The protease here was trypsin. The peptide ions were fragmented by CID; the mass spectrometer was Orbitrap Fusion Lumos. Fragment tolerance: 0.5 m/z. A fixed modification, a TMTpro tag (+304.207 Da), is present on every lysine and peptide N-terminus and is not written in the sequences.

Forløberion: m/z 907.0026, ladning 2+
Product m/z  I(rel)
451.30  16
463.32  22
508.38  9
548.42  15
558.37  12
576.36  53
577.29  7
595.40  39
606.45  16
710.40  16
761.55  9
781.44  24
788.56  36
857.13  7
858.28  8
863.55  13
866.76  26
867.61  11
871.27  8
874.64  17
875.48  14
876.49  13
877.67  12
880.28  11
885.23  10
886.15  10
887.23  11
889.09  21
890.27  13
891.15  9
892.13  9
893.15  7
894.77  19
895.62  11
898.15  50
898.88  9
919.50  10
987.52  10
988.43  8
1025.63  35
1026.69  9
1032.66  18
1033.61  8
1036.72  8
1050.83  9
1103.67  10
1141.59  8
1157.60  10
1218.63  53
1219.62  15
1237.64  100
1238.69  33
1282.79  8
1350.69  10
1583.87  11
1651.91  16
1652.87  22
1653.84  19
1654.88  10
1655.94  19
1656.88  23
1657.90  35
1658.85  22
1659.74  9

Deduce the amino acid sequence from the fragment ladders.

The precursor m/z of 907.0026 at charge 2+ translates to a neutral mass of 1811.991 Da.

y series, C-terminal end first, starting from the mass of water plus a proton (19.018):
y1 451.30: +432.28 = K(+304.21)
y2 508.38: +57.08 = G
y3 595.40: +87.02 = S
y4 710.40: +115.00 = D
y5 781.44: +71.04 = A
y7 1025.63: +244.19 = a gap that could be D + E, or F + P, or L/I + M, or M(+15.99) + P
y9 1237.64: +212.01 = a gap that could be D + P, or L/I + V
y10 1350.69: +113.05 = L/I
Last y -> MH+ (whole peptide): 462.31 = a gap that could be A + S, or G + T, after taking off the terminal +304.21

The b series goes from the N-terminus, and its starting value is a proton (1.007):
b2 463.32: +462.31 = a gap that could be A + S, or G + T, after taking off the terminal +304.21
b3 576.36: +113.04 = L/I
b5 788.56: +212.20 = a gap that could be D + P, or L/I + V
b6 919.50: +130.94 = M
b7 1032.66: +113.16 = L/I
b8 1103.67: +71.01 = A
b9 1218.63: +114.96 = D
MH+ less water exceeds the last b ion by 576.36, corresponding to a gap, not read here

Putting the steps together: [462.31]L[212.20]MLADSGK. This is not a full sequence. Each L may be isoleucine.

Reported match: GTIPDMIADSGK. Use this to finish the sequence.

- [TMTpro]-GT: calculated 462.276, observed 462.31
- PD: calculated 212.080, observed 212.20
The whole peptide comes to 1811.995 Da, against 1811.991 measured.

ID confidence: confident, 99%
Fragment annotation: {"y1": 451.30, "b2": 463.32, "y2": 508.38, "a3": 548.42, "b3-H2O": 558.37, "b3": 576.36, "y3": 595.40, "y4": 710.40, "y5": 781.44, "b5": 788.56, "precursor-H2O 2+": 898.15, "b6": 919.50, "y7": 1025.63, "y7 isotope": 1026.69, "b7": 1032.66, "b7 isotope": 1033.61, "b8": 1103.67, "b9": 1218.63, "y9": 1237.64, "y9 isotope": 1238.69, "y10": 1350.69}